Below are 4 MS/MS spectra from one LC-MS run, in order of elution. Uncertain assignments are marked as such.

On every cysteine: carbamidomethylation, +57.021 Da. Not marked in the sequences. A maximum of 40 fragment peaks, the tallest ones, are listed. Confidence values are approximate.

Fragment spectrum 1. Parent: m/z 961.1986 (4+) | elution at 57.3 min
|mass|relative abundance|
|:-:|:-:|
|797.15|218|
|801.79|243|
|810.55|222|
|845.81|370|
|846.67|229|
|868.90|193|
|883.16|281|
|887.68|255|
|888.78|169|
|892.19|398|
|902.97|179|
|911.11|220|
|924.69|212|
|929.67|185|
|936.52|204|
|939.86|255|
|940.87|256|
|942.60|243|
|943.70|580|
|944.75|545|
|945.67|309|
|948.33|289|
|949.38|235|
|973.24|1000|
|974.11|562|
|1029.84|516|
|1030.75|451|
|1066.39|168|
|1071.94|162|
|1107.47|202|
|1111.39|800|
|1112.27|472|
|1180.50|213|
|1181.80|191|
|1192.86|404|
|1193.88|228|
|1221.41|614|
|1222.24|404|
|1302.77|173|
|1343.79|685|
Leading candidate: ISWEEYKQATYGYYLGNPAEFQDSSDHHTFKK picked at isotope +2
Estimated confidence: fairly confident
Identified fragments: y15^2 887.68, y17^2 973.24, y18^2 1029.84, y19^2 1111.39, y20^2 1192.86, y21^2 1221.41, y22^2 1302.77, y22^3 868.90, b7 936.52, b13^2 810.55, b14^2 892.19

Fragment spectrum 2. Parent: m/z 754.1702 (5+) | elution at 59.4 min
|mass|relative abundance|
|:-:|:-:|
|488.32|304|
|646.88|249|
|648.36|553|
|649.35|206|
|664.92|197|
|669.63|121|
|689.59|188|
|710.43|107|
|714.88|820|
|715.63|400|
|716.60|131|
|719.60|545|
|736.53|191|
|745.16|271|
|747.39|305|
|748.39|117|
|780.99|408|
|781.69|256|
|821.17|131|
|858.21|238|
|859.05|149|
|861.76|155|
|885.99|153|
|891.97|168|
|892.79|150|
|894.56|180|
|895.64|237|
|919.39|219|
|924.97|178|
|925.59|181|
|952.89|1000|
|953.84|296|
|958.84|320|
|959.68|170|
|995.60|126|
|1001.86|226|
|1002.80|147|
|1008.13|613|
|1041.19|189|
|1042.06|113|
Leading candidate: LVLTYVKEEGEKPDFCN(deam)GHSPAVTVTFVCPSER
Estimated confidence: tentative
Other candidates: LVLTYVKEEGEKPDFCNGHSPAVTVTFVCPSER picked at isotope +1 - doubtful
Identified fragments, assuming the first: y4 488.32, y5 648.36, y6 747.39, y7 894.56, y8 995.60, b6 689.59, b18^2 1041.19, b26^3 958.84, y5 isotope 649.35, y6 isotope 748.39

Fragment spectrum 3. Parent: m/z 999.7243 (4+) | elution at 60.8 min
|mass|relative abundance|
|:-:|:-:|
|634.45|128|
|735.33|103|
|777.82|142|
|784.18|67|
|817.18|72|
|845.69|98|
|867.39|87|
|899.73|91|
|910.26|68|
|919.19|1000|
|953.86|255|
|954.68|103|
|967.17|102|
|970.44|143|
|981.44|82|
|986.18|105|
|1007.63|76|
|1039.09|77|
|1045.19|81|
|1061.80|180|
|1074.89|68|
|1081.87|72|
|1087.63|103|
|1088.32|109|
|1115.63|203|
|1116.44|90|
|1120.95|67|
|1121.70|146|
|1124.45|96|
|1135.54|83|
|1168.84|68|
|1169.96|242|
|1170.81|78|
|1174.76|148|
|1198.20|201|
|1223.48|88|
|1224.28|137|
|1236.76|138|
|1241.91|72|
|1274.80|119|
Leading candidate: FPQKHPQVIDVDEVEETGVVFSYNTGSQQTCANNR picked at isotope +2
Estimated confidence: fairly confident
Identified fragments: y5 634.45, y10 1135.54, y11 1236.76, b14^2 817.18, b19^2 1074.89, b20^2 1124.45, y6 or b6 735.33

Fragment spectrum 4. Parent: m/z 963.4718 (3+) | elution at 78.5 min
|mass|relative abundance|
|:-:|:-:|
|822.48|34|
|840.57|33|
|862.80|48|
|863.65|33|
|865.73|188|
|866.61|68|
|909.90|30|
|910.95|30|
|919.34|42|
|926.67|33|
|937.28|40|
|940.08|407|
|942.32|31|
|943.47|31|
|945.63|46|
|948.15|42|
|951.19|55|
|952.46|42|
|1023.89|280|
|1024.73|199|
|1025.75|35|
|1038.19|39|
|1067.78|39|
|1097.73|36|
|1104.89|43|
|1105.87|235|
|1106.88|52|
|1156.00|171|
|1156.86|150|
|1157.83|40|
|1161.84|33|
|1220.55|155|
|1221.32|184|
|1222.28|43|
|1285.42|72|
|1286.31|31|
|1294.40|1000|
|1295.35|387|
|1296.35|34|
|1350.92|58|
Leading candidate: WLFETYPMSELAEKQESEVTGPVSK picked at isotope +3
Estimated confidence: doubtful
Other candidates: WLFETYPMSELAEKQ(deam)ESEVTGPVSK picked at isotope +2 - doubtful
Identified fragments, assuming the first: y16^2 865.73, y19^2 1023.89, y21^2 1156.00, y22^2 1220.55, b6 840.57, b6-18 822.48

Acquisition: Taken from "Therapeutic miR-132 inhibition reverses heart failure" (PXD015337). organism=Rattus norvegicus. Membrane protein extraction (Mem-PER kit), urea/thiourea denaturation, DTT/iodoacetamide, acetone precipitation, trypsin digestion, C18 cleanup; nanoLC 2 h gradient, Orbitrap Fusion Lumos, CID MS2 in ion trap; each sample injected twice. Conditions of this sample: material: neonatal rat cardiomyocytes, membrane protein fraction. Enzyme: trypsin. Mass spectrometer used: Orbitrap Fusion Lumos. MS2 resolution: low (0.5 m/z tolerance).